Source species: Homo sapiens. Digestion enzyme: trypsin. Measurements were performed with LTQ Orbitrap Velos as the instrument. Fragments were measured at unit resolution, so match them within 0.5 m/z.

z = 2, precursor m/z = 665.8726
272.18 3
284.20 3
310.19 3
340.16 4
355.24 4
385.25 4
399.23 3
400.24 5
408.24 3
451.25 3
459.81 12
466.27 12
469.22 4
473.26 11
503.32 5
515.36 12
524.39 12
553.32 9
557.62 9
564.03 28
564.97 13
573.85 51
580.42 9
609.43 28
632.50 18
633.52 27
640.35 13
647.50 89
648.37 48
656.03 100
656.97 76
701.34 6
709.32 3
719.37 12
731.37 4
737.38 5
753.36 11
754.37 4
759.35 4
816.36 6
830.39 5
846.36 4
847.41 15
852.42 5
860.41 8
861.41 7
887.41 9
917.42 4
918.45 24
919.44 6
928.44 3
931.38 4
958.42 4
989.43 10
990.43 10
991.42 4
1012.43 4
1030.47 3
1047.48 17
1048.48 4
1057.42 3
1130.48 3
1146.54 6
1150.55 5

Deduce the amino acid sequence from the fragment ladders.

From precursor m/z 665.8726 and charge 2+, the neutral mass comes to 1329.731 Da.

Stepping through the y ions from the C-terminus, beginning from water plus a proton (19.018):
y2 310.19: +291.17 = a gap that fits C(+57.02) + M, or K/Q + Y (order open)
y3 473.26: +163.07 = Y
y5 719.37: +246.11 = a gap that fits D + M, or F + V, or M(+15.99) + V (order open)
y6 847.41: +128.04 = K/Q
y7 918.45: +71.04 = A
y8 1047.48: +129.03 = E
y9 1146.54: +99.06 = V
Step from the last y ion to MH+: 184.20 = a gap that fits A + L/I, or P + S (order open)

Start at 1.007 (a proton) and follow the b series from the N-terminus:
b ion 284.20: +283.19 = a gap that fits P + W (order open)
b ion 1150.55: +866.35 = a gap that this step does not resolve
The gap from the last b ion to the whole peptide (MH+, less water) is 162.18, which corresponds to a gap that this step does not resolve

Across the two ladders, b 1150.55 to the complement of y 310.19: 128.99 = E

Result: <gap 184.20>VEA(K/Q)<gap 246.11>YE<gap 162.18>, incomplete where a mass is shown.

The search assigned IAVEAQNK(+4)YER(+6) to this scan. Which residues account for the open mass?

- IA: calculated 184.121, observed 184.20
- NK(+4): calculated 246.163, observed 246.11
- R(+6): calculated 162.121, observed 162.18
The whole peptide comes to 1329.729 Da, against 1329.731 measured.

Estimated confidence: 99%
Peak identities:
| m/z | ion |
|---|---|
| 310.19 | y2 |
| 473.26 | y3 |
| 719.37 | y5 |
| 847.41 | y6 |
| 918.45 | y7 |
| 459.81 | y7++ |
| 1047.48 | y8 |
| 524.39 | y8++ |
| 1146.54 | y9 |
| 573.85 | y9++ |
| 609.43 | y10++ |
| 284.20 | b3 |
| 1150.55 | b10 |
| 701.34 | y5-H2O |
| 1030.47 | y8-NH3 |
| 515.36 | y8-H2O++ |
| 466.27 | b5-H2O |
| 709.32 | b7-NH3 |
| 385.25 | a4 |
| 919.44 | y7 iso1 |
| 1048.48 | y8 iso1 |